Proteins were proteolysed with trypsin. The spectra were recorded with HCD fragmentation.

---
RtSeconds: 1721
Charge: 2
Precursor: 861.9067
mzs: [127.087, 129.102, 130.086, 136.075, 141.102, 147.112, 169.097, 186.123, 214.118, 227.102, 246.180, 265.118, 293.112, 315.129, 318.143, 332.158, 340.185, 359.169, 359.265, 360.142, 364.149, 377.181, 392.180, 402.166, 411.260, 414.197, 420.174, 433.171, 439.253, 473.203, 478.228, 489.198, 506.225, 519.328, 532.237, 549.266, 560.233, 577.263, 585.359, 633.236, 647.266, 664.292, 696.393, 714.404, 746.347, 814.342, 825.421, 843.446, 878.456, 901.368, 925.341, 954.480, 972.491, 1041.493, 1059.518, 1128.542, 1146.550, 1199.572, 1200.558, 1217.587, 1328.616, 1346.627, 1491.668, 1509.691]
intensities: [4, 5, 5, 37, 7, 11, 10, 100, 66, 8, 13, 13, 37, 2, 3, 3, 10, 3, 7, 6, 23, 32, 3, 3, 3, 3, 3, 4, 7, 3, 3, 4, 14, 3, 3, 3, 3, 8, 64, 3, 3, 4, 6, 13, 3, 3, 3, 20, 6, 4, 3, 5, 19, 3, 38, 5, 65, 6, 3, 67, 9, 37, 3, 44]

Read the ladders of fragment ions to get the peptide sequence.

From precursor m/z 861.9067 and charge 2+, the neutral mass comes to 1721.799 Da.

y-ion ladder, read starting at the C-terminus, from H2O plus a proton (19.018):
y1 147.112: +128.094 = K
y2 246.180: +99.068 = V
y3 359.265: +113.085 = L/I
y5 585.359: +226.094 = a gap, perhaps E + P
y6 714.404: +129.045 = E
y7 843.446: +129.042 = E
y8 972.491: +129.045 = E
y9 1059.518: +87.027 = S
y10 1146.550: +87.032 = S
y11 1217.587: +71.037 = A
y12 1346.627: +129.040 = E
y13 1509.691: +163.064 = Y
The last y ion falls 213.12 short of MH+, which corresponds to a gap, perhaps G + R, or N + V

Take a proton (1.007) as the start and read the b series from the N-terminus:
b2 214.118: +213.111 = a gap, perhaps G + R, or N + V
b3 377.181: +163.063 = Y
b4 506.225: +129.044 = E
b5 577.263: +71.038 = A
b6 664.292: +87.029 = S

Combined: {213.111}YEASSEEE{226.094}LVK. These steps give only the mass of each gap. Leu and Ile weigh the same, so both are written L.

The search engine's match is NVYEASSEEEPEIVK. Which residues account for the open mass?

The gap of 213.111 is NV, calculated 213.111.
The gap of 226.094 is PE, calculated 226.095.
Peptide mass: 1721.800 Da (calculated).

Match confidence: secure
Assigned peaks: 186.12 [a2+], 1217.59 [y11+], 214.12 [b2+], 1146.55 [y10+], 585.36 [y5+], 1509.69 [y13+], 1059.52 [y9+], 293.11 [int(YE)], 1346.63 [y12+], 136.08 [imm Y], 377.18 [b3+], 364.15 [int(YEA)], 843.45 [y7+], 972.49 [y8+], 506.23 [b4+], 246.18 [y2+], 714.40 [y6+], 265.12 [int(YE-CO)], 147.11 [y1+], 340.19 [int(PEI)], 1328.62 [y12-H2O+], 227.10 [int(EP)], 577.26 [b5+], 359.27 [y3+], 439.25 [int(PEIV)], 696.39 [y6-H2O+], 1199.57 [y11-H2O+], 129.10 [y1-H2O+], 130.09 [y1-NH3+], 1128.54 [y10-H2O+], 954.48 [y8-H2O+], 489.20 [b4-NH3+], 664.29 [b6+], 560.23 [b5-NH3+], 359.17 [b3-H2O+], 1200.56 [y11-NH3+], 647.27 [b6-NH3+], 549.27 [a5+], 478.23 [y8-NH3++], 746.35 [y13-H2O++], 1491.67 [y13-H2O+], 392.18 [int(VYE)]